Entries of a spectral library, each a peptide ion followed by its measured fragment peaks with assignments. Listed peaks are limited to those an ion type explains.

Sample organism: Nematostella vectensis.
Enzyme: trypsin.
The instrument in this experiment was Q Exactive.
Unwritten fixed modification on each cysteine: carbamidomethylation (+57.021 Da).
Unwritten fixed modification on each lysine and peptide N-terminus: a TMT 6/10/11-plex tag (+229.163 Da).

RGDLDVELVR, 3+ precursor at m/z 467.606
102.055;8% = immonium E
112.087;6% = immonium R-NH3
158.092;11% = y_1-NH3
175.118;53% = y_1
222.149;3% = b_2++
229.117;6% = int DL
257.160;7% = y_2-NH3
274.186;6% = y_2
336.204;3% = b_4++
342.201;3% = int VEL
370.244;3% = y_3-NH3
386.270;5% = b_1
387.270;21% = y_3
415.296;5% = a_2
498.303;3% = y_4-H2O
516.312;21% = y_4
541.290;20% = b_3-NH3
558.317;100% = b_3
615.380;29% = y_5
654.375;5% = b_4-NH3
730.406;9% = y_6
769.400;15% = b_5-NH3
786.428;76% = b_5
843.489;11% = y_7
885.496;10% = b_6
986.542;9% = a_7
1014.538;54% = b_7
1099.627;3% = a_8
1127.621;13% = b_8
Certainty: very strong